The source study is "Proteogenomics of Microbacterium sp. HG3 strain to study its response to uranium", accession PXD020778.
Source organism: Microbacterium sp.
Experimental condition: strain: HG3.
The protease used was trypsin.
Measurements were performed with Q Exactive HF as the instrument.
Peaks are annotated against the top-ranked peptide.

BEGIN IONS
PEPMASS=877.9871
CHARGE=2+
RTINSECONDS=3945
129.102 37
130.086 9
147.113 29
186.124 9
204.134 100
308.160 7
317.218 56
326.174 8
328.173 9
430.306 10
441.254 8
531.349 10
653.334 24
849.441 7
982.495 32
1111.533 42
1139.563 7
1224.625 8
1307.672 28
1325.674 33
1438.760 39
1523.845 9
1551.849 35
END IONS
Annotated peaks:
  147.113 y1
  204.134 y2
  317.218 y3
  430.306 y4
  531.349 y5
  328.173 b3
  441.254 b4
  653.334 b6
  982.495 b9
  1111.533 b10
  1224.625 b11
  1325.674 b12
  1438.760 b13
  1551.849 b14
  129.102 y1-H2O
  130.086 y1-NH3
  186.124 y2-H2O
  1307.672 b12-H2O
  1523.845 a14
  326.174 internal IPD
Leading candidate: NGRIPDETVELTLIGK, probability 99%
Formula: C76H131N21O26
Precursor mass error: +1.3 ppm
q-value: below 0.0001
Observed mass: 1753.960 Da